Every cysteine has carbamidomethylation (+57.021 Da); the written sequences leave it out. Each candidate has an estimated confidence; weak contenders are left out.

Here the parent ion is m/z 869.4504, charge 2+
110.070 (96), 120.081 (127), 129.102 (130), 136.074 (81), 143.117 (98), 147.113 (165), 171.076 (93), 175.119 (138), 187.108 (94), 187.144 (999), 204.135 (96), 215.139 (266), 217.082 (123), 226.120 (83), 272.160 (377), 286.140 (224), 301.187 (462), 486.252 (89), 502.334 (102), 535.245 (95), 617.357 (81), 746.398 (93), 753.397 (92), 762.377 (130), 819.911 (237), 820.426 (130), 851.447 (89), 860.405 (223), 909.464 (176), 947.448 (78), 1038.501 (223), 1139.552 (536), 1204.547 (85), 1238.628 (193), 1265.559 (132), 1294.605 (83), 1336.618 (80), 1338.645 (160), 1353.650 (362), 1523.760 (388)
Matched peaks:
m/z 147.113: y1
m/z 502.334: y4
m/z 617.357: y5
m/z 746.398: y6
m/z 909.464: y7
m/z 1038.501: y8
m/z 1139.552: y9
m/z 1238.628: y10
m/z 1353.650: y11
m/z 1523.760: y13
m/z 762.377: y13 2+
m/z 215.139: b2
m/z 272.160: b3
m/z 129.102: y1-H2O
m/z 1336.618: y11-NH3
m/z 187.144: a2
m/z 286.140: internal GLD
m/z 136.074: immonium Y
Candidate: TIGLDVTEYEDNLKK
Probability correct: 99%
PTMs: none
Chemical formula: C76H124N18O28
Monoisotopic mass: 1736.8832 Da
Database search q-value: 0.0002
Organism: Bos taurus

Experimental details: Biological source: Bos taurus. Conditions of this sample: strain: Holstein; material: rumen epithelium. Protein digestion was performed with trypsin. Run on Q Exactive HF, fragmented with HCD.